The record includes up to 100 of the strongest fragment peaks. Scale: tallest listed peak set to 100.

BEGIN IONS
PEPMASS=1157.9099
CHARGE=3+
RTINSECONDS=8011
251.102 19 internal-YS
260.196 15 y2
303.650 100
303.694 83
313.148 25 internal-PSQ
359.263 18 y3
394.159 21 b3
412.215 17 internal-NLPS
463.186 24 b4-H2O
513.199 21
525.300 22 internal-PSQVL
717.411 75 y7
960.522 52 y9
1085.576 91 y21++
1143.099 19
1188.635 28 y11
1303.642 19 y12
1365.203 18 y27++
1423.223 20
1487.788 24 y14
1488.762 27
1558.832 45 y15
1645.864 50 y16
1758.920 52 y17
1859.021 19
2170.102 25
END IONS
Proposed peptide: TEYSFDSGSTNLPSQVLSAALN[Deamidated]LDKDGVSDVIK (confidence 0.85)
Modified residues: deamidation on N22 | Calculated monoisotopic mass: 3470.6941 Da | Cleavages seen: 13 of 32 | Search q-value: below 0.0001 | Precursor neutral mass: 3470.708 Da | Order not shown by the fragments: T1-Y3, S4-D6, S7-L12, P13-V16, A20-L21, L23-D24, K25-D26, G27-D30, I32-K33

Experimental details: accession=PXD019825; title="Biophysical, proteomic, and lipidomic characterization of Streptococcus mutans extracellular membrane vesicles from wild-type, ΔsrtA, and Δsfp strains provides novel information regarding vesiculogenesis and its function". Source species: Streptococcus mutans serotype C. Sample details: material: cytoplasmic membrane; medium: Terleckyj defined medium; genotype: wild type. The digestion used trypsin. Instrument: Q Exactive HF.